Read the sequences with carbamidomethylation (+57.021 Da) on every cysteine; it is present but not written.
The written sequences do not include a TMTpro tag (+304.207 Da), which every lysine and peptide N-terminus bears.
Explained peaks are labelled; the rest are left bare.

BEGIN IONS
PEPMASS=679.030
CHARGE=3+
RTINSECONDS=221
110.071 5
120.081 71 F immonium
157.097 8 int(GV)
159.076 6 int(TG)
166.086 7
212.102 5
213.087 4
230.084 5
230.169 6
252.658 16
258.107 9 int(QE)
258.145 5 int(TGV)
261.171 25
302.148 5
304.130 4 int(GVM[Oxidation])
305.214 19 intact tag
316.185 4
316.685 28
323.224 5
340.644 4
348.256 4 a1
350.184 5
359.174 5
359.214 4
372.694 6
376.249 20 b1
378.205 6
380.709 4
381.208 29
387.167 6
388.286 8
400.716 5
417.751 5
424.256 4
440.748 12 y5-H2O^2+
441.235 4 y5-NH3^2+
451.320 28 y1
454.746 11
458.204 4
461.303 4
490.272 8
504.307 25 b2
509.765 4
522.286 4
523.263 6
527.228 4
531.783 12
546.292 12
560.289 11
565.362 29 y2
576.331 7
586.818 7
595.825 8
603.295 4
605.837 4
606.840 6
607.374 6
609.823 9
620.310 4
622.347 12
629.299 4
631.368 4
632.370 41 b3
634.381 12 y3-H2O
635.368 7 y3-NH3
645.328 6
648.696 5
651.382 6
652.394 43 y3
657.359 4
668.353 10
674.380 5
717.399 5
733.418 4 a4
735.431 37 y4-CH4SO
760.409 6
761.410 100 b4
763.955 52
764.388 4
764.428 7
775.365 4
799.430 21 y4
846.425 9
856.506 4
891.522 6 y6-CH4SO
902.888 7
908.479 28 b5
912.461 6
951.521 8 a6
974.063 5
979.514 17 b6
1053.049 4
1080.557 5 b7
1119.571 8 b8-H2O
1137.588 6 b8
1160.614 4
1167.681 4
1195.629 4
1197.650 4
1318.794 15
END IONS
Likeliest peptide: AQQEFATGVM[Oxidation]SNK
How sure: 99%
Not ruled out: none found
PTMs: oxidation on M10
Calculated monoisotopic mass: 2034.0701 Da
Matched intensity: 52%
Bond coverage: 12 of 12
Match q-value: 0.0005
Protein match: Secretory carrier-associated membrane protein 1 (SCAMP1, O15126)
Taxon: Homo sapiens
Measured neutral mass: 2034.068 Da

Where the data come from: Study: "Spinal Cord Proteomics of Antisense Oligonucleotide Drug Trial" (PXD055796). organism=Homo sapiens. Sample conditions: run type: fraction series; material: spinal cord tissue; extract: high-pH reversed-phase peptide fraction; fraction: 87. Proteolysis was carried out with trypsin. Instrument: Orbitrap Astral, HCD.